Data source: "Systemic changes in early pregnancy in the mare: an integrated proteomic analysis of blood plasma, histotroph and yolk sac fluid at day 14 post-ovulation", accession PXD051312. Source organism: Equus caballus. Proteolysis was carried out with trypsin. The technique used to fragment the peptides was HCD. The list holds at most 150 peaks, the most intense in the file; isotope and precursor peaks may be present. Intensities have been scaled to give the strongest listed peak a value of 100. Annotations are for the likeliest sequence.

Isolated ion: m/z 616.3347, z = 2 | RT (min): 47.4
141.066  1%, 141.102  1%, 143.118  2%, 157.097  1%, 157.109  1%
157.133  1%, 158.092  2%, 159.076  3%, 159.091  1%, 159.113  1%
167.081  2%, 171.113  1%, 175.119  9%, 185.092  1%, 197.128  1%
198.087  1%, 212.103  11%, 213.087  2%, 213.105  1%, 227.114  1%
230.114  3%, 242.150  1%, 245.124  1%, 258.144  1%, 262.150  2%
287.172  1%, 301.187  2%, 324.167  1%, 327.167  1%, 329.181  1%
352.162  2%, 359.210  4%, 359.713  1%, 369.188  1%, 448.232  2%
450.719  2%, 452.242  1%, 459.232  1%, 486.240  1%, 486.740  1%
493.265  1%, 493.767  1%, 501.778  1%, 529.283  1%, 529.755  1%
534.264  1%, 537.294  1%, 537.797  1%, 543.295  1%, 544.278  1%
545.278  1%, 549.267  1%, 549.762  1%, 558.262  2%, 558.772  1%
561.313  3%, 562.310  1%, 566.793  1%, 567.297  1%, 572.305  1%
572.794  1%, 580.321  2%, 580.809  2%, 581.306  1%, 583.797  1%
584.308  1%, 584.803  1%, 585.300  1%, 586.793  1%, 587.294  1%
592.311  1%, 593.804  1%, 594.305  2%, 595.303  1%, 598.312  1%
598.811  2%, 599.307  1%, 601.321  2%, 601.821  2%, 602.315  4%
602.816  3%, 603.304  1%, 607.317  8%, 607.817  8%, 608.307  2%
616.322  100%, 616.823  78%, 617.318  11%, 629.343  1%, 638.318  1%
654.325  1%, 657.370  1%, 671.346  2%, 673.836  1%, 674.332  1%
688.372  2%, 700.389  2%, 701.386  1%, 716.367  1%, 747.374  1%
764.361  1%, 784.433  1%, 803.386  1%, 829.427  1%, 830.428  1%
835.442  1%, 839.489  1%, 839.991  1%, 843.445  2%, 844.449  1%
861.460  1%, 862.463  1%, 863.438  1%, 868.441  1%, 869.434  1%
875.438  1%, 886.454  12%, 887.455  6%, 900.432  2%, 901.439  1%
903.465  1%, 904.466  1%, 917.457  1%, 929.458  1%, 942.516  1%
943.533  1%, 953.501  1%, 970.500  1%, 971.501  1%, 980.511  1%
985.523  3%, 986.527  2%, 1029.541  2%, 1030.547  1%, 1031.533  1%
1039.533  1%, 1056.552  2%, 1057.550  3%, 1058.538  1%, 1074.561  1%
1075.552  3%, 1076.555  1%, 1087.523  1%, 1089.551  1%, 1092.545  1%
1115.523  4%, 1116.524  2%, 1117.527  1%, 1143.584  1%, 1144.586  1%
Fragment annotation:
141.066 b2-18
143.118 AV-28 internal
157.097 VG internal
157.109 y1-18
158.092 y1-17
159.076 b2
159.091 imm W
171.113 AV internal
175.119 y1
212.103 b3-18
213.105 b3-18 isotope
230.114 b3
245.124 y2-17
258.144 SAV internal
262.150 y2
301.187 a4
327.167 b7-18^2+
329.181 b4
359.210 y5^2+
359.713 y5^2+ isotope
448.232 y3
452.242 y7^2+
493.265 y8-17^2+
493.767 y8-17^2+ isotope
501.778 y8^2+
537.294 y9^2+
537.797 y9^2+ isotope
543.295 y4-18
544.278 y4-17
561.313 y4
572.305 y10-17^2+
580.809 y10^2+
581.306 y10^2+ isotope
607.317 precursor-18^2+
607.817 precursor-18^2+ isotope
654.325 b7-17
671.346 b7
700.389 y5-17
701.386 y5-17 isotope
784.433 b8
829.427 y6-17
830.428 y6-17 isotope
886.454 y7-17
887.455 y7-17 isotope
903.465 y7
904.466 y7 isotope
942.516 a9
970.500 b9
985.523 y8-17
986.527 y8-17 isotope
1029.541 a10
1030.547 a10 isotope
1039.533 b10-18
1056.552 y9-17
1057.550 b10
1143.584 y10-17
ID: ASAVGERLWSR
P(correct): 90%
Mods: none; Elemental formula: C53H86N18O16; Calculated monoisotopic mass: 1230.6469 Da; Mass error: +6.4 ppm; Intensity explained: 30%; Cleavages seen: 9 of 10; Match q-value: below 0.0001; Protein match: Beta-hexosaminidase (HEXB, F6VE62)